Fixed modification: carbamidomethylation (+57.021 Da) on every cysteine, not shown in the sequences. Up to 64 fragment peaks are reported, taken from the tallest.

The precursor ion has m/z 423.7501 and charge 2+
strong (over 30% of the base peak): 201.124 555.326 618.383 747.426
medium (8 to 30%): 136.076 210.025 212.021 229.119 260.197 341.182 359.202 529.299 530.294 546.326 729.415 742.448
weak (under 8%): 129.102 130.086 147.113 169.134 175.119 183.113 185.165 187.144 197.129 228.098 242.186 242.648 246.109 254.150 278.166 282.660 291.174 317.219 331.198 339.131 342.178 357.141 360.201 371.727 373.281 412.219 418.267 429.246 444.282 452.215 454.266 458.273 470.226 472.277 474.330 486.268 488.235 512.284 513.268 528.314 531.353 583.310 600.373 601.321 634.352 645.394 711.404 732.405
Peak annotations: y1 = 147.113, y2 = 260.197, y3 = 373.281, y4 = 474.330, y5 = 531.353, y6 = 618.383, y7 = 747.426, b2 = 229.119, y1-18 = 129.102, y1-17 = 130.086, y2-18 = 242.186, y6-18 = 600.373, y7-18 = 729.415, a2 = 201.124, int. SGT-18 = 228.098, int. SGT = 246.109
ID: VESGTLLK
Conf.: 0.99
PTMs: none
Formula: C37H67N9O13
Precursor mass error: -0.2 ppm
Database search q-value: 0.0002
From protein: Preprotein translocase, YajC subunit (yajC, A0A916KN13)
Protein positions: 69-76
Precursor neutral mass: 845.486 Da
Looks chimeric with: KSVNTPVQTGIK, 3+, precursor 424.58. Ions: y3 = 317.219, y4 = 418.267, b4 = 429.246, b5 = 530.294, y5 = 546.326, y6 = 645.394, y7 = 742.448

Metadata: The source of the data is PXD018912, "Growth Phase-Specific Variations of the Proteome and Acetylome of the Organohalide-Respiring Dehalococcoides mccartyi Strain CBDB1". Sampled organism(s): Dehalococcoides mccartyi CBDB1. Experimental condition: strain: CBDB1; material: cells; medium: carbonate-buffered synthetic medium with acetate, hydrogen and 1,2,3-trichlorobenzene. The enzyme used for digestion was trypsin.